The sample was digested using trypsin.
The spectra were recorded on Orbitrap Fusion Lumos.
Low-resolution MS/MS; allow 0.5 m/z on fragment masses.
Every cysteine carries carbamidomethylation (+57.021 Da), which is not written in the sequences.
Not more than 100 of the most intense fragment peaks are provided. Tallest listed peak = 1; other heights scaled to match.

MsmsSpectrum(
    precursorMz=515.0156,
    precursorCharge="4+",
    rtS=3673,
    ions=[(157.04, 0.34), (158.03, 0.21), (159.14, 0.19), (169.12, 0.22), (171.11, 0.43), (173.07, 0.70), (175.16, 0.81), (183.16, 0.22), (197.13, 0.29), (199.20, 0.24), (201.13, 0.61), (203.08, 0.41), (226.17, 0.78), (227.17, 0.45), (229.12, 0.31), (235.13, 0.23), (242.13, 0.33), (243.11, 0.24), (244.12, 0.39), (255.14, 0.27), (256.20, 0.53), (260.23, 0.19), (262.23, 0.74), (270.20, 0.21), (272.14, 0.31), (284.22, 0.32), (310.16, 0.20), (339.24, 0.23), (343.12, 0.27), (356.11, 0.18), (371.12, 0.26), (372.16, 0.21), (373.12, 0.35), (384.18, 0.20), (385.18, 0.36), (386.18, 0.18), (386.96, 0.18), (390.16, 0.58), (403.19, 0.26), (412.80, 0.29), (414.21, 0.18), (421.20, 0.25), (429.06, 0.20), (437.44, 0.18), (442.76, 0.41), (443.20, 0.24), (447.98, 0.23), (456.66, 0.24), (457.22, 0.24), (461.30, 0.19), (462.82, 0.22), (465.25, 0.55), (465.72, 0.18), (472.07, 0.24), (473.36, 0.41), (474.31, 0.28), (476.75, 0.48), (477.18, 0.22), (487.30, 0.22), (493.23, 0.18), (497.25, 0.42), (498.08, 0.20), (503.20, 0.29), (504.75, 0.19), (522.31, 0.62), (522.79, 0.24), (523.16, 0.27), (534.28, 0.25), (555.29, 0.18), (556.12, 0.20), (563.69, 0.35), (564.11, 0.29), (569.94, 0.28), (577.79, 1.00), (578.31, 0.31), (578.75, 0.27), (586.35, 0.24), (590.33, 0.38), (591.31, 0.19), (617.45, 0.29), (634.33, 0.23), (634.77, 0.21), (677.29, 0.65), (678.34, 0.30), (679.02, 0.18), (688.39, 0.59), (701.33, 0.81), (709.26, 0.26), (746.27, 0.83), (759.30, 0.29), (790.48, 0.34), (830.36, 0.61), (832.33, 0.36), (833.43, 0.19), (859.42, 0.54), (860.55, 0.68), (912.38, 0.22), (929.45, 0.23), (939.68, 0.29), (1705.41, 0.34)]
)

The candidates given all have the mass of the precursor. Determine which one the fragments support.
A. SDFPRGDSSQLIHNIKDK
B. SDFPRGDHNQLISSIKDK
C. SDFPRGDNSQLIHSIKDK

Best fit: B
In terms of matched b and y ions, the counts are 8 for A, 19 for B and 11 for C.

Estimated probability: 0.99
Peaks accounted for: 175.16 (a2); 203.08 (b2); 262.23 (y2); 343.12 (b9+++); 390.16 (y3); 429.06 (b4-H2O); 456.66 (b8++); 503.20 (y4); 504.75 (b9-H2O++); 577.79 (b10++); 590.33 (y5); 591.31 (y5 isotope); 634.33 (b11++); 677.29 (y6); 678.34 (y6 isotope); 790.48 (y7); 912.38 (b8)